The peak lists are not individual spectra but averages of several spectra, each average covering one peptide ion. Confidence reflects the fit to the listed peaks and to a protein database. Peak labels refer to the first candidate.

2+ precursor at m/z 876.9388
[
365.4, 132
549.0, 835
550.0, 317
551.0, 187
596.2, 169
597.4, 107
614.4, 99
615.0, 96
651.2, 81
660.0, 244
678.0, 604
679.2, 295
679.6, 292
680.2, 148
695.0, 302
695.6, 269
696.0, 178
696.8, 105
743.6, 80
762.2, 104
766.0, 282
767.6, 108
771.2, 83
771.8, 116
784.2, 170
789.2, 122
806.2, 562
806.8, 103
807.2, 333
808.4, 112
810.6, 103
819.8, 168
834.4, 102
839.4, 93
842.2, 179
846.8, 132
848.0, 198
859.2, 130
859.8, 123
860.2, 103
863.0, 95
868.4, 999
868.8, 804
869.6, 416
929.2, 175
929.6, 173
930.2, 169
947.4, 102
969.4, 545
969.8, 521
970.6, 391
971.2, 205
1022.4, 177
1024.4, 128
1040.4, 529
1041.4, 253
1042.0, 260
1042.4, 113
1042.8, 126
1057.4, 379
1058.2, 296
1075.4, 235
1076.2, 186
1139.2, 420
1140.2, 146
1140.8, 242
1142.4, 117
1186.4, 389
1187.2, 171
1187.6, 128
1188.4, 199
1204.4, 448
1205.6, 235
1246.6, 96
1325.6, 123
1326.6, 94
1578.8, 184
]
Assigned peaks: y4 at 549.0, y4 iso1 at 550.0, b6-H2O at 596.2, b6 at 614.4, y5 at 678.0, b8 at 784.2, y6-NH3 at 789.2, y6 at 806.2, parent-NH3²⁺ at 868.8, b9-H2O at 929.2, b9 at 947.4, y7 at 969.4, y8-H2O at 1022.4, y8 at 1040.4, y8 iso1 at 1041.4, b10-H2O at 1057.4, b10 at 1075.4, y9 at 1139.2, y9 iso1 at 1140.2, b11-H2O at 1186.4, b11 at 1204.4, b11 iso1 at 1205.6, y10 at 1325.6, y10 iso1 at 1326.6
Ranking:
#1 IVGGTWVAYQEPNYR (near certain, 99%)
Modified residues: none; Calculated monoisotopic mass: 1751.8631 Da

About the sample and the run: Sample from Danio rerio. The technique used to fragment the peptides was CID. The fragment scans are low resolution (about ±0.5 m/z).